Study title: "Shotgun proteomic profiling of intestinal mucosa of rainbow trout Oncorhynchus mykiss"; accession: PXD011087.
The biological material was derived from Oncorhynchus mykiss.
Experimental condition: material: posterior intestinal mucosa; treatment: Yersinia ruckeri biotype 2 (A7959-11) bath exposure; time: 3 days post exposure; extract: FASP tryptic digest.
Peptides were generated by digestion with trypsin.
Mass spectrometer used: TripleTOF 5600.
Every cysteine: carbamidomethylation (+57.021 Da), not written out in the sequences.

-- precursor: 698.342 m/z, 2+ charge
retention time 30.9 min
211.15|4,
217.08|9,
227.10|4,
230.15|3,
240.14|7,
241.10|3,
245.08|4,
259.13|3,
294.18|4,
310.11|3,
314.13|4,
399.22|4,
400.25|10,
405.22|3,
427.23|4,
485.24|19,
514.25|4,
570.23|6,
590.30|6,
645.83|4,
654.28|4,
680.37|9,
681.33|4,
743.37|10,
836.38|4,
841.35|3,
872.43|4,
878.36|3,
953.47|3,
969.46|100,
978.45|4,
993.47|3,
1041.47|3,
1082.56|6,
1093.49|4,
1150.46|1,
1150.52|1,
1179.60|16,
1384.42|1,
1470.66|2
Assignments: internal-PI = 211.15, b2 = 217.08, b3 = 314.13, y4 = 400.25, b4 = 427.23, y9^2 = 485.24, y11^2 = 590.30, y12-H2O^2 = 645.83, y7 = 743.37, y8 = 872.43, y9 = 969.46, y10 = 1082.56, b11 = 1150.52, y11 = 1179.60
Shortlist:
  SEPIPENNDGPVK | 0.99
Modifications: none | Bond coverage: 7 of 12 | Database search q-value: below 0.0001 | Observed mass: 1394.669 Da | Stretches of unproven order: S1-E2, N7-D9, G10-P11, V12-K13